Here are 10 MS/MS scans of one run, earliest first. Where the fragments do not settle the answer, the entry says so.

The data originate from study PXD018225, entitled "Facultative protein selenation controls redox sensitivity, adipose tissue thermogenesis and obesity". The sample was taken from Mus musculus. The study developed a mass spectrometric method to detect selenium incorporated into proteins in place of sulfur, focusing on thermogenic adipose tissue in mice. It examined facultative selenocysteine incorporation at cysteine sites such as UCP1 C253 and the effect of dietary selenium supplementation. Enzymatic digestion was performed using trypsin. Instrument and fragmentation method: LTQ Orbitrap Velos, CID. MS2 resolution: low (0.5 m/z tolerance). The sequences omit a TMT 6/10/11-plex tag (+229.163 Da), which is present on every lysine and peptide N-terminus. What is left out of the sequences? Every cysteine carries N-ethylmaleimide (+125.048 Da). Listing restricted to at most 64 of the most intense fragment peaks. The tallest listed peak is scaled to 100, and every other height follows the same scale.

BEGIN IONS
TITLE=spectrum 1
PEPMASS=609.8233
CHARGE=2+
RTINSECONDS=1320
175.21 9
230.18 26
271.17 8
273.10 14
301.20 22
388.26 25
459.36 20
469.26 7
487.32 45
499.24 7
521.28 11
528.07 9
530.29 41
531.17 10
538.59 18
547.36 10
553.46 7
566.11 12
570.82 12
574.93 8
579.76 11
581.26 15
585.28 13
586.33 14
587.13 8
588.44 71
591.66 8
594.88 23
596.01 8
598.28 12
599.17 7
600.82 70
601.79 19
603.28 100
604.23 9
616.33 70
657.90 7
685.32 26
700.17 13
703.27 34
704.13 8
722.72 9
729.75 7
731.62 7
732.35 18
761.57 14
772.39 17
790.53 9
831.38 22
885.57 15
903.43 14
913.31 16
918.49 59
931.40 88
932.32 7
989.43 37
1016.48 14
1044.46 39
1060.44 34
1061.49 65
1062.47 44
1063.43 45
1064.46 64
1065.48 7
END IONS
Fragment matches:
  175.21 y1+
  603.28 y4+
  732.35 y5+
  831.38 y6+
  918.49 y7+
  301.20 b1+
  388.26 b2+
  487.32 b3+
  616.33 b4+
  703.27 b5+
  931.40 b6+
  1044.46 b7+
  271.17 y2-NH3+
  499.24 y3-NH3+
  585.28 y4-H2O+
  469.26 b3-H2O+
  598.28 b4-H2O+
  685.32 b5-H2O+
  273.10 a1+
  459.36 a3+
  903.43 a6+
  1016.48 a7+
  600.82 precursor-H2O++
  604.23 y4+ iso1
  704.13 b5+ iso1
  932.32 b6+ iso1
Proposed peptide: ASVESCIR
Reliability: secure
Modified residues: only the fixed ones; Monoisotopic mass: 1217.6277 Da; Explained intensity: 50%

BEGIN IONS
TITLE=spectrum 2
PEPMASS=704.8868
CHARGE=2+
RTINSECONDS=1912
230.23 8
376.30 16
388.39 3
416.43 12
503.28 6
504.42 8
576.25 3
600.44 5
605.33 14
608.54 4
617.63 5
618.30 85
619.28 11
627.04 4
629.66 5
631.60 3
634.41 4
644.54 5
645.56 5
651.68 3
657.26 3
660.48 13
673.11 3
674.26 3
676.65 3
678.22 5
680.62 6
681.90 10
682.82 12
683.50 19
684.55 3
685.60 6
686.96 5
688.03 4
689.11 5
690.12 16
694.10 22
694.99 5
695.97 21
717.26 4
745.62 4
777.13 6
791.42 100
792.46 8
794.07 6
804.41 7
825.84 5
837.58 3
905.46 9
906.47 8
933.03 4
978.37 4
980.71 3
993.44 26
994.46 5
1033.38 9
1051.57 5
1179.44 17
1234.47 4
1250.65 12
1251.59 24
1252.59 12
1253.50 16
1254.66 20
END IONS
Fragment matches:
  376.30 y1+
  504.42 y2+
  605.33 y3+
  791.42 y4+
  906.47 y5+
  993.44 y6+
  416.43 b1+
  503.28 b2+
  618.30 b3+
  804.41 b4+
  905.46 b5+
  1033.38 b6+
  600.44 b3-H2O+
  388.39 a1+
  695.97 precursor-H2O++
  619.28 b3+ iso1
  792.46 y4+ iso1
  994.46 y6+ iso1
Proposed peptide: WSDWTQK
Reliability: secure
Modified residues: only the fixed ones; Monoisotopic mass: 1407.7552 Da; Explained intensity: 51%

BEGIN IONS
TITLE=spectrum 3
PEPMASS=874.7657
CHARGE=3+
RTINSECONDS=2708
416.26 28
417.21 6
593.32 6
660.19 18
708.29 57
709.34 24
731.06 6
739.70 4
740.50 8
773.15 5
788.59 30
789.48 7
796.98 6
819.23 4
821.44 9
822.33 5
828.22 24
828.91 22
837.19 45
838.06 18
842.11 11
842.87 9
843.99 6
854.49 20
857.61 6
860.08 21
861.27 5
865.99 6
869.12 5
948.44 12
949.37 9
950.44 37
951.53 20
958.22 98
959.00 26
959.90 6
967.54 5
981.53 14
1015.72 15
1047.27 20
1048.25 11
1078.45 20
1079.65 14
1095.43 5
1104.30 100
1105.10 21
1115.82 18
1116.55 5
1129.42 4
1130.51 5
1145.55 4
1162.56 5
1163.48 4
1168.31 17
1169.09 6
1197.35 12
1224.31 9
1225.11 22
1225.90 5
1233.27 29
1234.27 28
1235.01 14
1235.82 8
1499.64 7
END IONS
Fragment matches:
  416.26 y3+
  948.44 y8+
  1162.56 y10+
  660.19 y11++
  837.19 y14++
  958.22 y16++
  1015.72 y17++
  1115.82 y19++
  593.32 b3+
  708.29 b4+
  821.44 b5+
  950.44 b6+
  1078.45 b7+
  731.06 b10++
  788.59 b11++
  1104.30 b17++
  1168.31 b18++
  1145.55 y10-NH3+
  828.91 b12-H2O++
  417.21 y3+ iso1
  709.34 b4+ iso1
  822.33 b5+ iso1
  951.53 b6+ iso1
  1079.65 b7+ iso1
Proposed peptide: YAEDLEQPERDVATNMDQIR
Reliability: secure
Modified residues: only the fixed ones; Monoisotopic mass: 2621.2594 Da; Explained intensity: 58%

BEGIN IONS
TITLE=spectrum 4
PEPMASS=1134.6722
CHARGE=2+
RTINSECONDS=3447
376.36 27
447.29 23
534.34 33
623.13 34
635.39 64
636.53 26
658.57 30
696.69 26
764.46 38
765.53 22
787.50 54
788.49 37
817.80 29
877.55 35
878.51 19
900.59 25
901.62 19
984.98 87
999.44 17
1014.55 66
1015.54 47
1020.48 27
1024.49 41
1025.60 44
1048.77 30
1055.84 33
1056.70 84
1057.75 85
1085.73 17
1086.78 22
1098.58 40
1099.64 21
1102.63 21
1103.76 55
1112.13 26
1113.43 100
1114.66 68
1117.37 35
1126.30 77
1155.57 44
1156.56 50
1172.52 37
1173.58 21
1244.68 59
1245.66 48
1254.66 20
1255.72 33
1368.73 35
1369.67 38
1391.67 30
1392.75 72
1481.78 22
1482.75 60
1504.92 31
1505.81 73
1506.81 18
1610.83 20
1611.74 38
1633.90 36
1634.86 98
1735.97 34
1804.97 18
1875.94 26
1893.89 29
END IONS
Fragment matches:
  376.36 y1+
  447.29 y2+
  534.34 y3+
  635.39 y4+
  764.46 y5+
  877.55 y6+
  1024.49 y7+
  1155.57 y8+
  1254.66 y9+
  1368.73 y10+
  1481.78 y11+
  1610.83 y12+
  984.98 y13++
  787.50 b3+
  900.59 b4+
  1014.55 b5+
  1244.68 b7+
  1391.67 b8+
  1504.92 b9+
  1633.90 b10+
  1804.97 b12-NH3+
  1875.94 b13-NH3+
  1085.73 a6+
  636.53 y4+ iso1
  765.53 y5+ iso1
  878.51 y6+ iso1
  1015.54 b5+ iso1
  1245.66 b7+ iso1
Proposed peptide: AKELNVMFIETSAK
Reliability: secure
Modified residues: only the fixed ones; Monoisotopic mass: 2267.3168 Da; Explained intensity: 39%

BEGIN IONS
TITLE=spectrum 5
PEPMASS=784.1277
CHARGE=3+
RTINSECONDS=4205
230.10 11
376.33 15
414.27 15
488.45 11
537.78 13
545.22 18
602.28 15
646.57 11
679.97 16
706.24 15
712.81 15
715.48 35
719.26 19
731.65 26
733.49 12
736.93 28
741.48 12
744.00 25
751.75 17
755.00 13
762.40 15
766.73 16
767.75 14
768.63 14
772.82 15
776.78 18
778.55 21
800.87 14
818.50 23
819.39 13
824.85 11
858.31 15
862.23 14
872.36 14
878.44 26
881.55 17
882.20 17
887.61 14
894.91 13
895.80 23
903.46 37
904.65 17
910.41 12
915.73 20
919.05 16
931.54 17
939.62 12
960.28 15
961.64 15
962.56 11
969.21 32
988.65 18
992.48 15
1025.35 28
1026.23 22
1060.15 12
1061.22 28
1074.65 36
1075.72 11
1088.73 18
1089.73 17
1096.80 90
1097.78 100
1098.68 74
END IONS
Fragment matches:
  376.33 y1+
  733.49 y2+
  961.64 y3+
  1074.65 y4+
  679.97 y7++
  736.93 y8++
  818.50 y9++
  903.46 y11++
  969.21 y12++
  414.27 b2+
  545.22 b3+
  602.28 b4+
  878.44 b6+
  992.48 b7+
  715.48 b5+ or y2-H2O+
  962.56 y3+ iso1
  1075.72 y4+ iso1
Proposed peptide: ALMGLYNGQVLCKK
Reliability: secure
Modified residues: only the fixed ones; Monoisotopic mass: 2349.3521 Da; Explained intensity: 27%

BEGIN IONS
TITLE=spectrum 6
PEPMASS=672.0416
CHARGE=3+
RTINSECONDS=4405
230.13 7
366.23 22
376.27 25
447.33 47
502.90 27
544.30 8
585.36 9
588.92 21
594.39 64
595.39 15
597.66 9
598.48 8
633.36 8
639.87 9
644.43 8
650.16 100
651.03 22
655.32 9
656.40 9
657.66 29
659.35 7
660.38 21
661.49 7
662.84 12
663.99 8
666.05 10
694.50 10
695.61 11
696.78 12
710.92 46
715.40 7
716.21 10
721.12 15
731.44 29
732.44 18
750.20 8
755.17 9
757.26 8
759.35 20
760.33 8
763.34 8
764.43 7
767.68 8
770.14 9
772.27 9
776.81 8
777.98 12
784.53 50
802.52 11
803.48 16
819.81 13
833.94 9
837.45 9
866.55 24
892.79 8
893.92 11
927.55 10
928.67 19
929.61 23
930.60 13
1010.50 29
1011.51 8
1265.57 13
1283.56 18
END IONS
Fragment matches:
  376.27 y1+
  447.33 y2+
  594.39 y3+
  731.44 y4+
  366.23 y4++
  802.52 y5+
  502.90 y7++
  715.40 y10++
  585.36 b3+
  1010.50 b6+
  1283.56 b9+
  710.92 b10++
  784.53 b11++
  819.81 b12++
  666.05 precursor-H2O+++
  595.39 y3+ iso1
  1011.51 b6+ iso1
Proposed peptide: LLEFYDTTAHFAK
Reliability: secure
Modified residues: only the fixed ones; Monoisotopic mass: 2013.0977 Da; Explained intensity: 40%

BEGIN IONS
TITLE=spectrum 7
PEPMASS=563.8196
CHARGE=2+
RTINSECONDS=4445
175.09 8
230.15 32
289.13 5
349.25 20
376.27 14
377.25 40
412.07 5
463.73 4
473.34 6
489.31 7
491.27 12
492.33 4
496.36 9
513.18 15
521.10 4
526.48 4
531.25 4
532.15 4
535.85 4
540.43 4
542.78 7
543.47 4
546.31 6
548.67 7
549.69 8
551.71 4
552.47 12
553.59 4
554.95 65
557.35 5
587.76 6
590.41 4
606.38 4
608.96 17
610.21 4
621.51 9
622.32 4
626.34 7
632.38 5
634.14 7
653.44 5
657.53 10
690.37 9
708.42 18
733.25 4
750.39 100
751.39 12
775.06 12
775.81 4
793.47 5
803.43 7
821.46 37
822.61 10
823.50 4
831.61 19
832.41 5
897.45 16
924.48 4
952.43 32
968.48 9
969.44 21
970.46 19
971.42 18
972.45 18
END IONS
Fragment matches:
  175.09 y1+
  653.44 y5+
  750.39 y6+
  377.25 b1+
  621.51 b3+
  708.42 b4+
  821.46 b5+
  952.43 b6+
  289.13 y2-NH3+
  489.31 y4-NH3+
  690.37 b4-H2O+
  803.43 b5-H2O+
  349.25 a1+
  793.47 a5+
  924.48 a6+
  554.95 precursor-H2O++
  622.32 b3+ iso1
  751.39 y6+ iso1
  822.61 b5+ iso1
Proposed peptide: FPFSLMR
Reliability: secure
Modified residues: only the fixed ones; Monoisotopic mass: 1125.6208 Da; Explained intensity: 50%

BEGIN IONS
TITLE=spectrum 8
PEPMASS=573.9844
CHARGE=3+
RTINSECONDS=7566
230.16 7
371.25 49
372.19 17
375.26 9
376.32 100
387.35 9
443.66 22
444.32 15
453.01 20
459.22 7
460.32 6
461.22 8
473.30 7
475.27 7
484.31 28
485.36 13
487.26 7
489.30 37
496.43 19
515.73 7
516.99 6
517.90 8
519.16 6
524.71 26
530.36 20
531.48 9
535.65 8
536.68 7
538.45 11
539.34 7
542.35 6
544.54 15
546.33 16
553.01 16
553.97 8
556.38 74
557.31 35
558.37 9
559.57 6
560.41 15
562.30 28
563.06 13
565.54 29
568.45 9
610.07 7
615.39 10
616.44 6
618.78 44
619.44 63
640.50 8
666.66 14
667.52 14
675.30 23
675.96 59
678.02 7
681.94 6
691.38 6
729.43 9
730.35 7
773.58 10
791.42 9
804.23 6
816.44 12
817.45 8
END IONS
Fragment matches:
  371.25 y3+
  484.31 y4+
  615.39 y5+
  729.43 y6+
  816.44 y7+
  515.73 y9++
  791.42 b5+
  453.01 b6++
  496.43 b7++
  618.78 b9++
  675.30 b10++
  773.58 b12++
  487.26 b7-H2O++
  372.19 y3+ iso1
  817.45 y7+ iso1
Proposed peptide: DLMTTLSNMLPVR
Reliability: probable
Modified residues: only the fixed ones; Monoisotopic mass: 1718.9262 Da; Explained intensity: 25%

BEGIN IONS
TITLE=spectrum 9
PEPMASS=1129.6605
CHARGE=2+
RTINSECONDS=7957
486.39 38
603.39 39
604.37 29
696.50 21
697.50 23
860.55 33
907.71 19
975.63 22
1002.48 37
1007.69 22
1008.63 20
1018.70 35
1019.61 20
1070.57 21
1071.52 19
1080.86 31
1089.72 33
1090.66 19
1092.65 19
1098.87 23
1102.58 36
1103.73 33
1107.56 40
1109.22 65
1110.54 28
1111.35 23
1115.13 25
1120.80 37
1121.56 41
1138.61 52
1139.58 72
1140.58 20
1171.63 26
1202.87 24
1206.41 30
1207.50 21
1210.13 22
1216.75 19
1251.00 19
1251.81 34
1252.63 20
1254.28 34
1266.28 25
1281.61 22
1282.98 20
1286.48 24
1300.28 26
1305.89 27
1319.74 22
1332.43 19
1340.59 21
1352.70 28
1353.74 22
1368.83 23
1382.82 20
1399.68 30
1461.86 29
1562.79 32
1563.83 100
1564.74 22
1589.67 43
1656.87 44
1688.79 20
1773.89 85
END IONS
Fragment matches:
  603.39 y5+
  1138.61 y10+
  1251.81 y11+
  1352.70 y12+
  1562.79 y14+
  486.39 b3+
  696.50 b5+
  1007.69 b8+
  1121.56 precursor-NH3++
  1252.63 y11+ iso1
  1353.74 y12+ iso1
Proposed peptide: AGQPLPLTLPPELVPPSFR
Reliability: probable
Modified residues: only the fixed ones; Monoisotopic mass: 2257.3037 Da; Explained intensity: 18%

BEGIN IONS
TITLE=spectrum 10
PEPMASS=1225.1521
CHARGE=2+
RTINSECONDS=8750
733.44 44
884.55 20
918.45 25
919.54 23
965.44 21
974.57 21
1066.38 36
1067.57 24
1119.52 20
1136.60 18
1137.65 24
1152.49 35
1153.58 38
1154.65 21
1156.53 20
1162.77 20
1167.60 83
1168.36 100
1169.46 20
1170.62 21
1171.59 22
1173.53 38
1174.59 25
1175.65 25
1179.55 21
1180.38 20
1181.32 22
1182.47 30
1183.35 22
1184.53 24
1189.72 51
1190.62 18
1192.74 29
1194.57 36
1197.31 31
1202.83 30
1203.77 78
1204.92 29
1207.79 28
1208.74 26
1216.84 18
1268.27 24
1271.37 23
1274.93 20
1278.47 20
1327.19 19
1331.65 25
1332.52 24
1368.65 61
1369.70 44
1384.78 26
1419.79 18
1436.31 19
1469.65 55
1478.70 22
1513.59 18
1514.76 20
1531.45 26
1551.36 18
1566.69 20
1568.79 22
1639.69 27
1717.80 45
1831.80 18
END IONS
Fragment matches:
  918.45 y5+
  1831.80 y12+
  733.44 b4+
  1331.65 b8+
  1717.80 b11+
  1513.59 b10-H2O+
  1514.76 b10-NH3+
  1332.52 b8+ iso1
Proposed peptide: FLQDCQELSLWINEK
Reliability: uncertain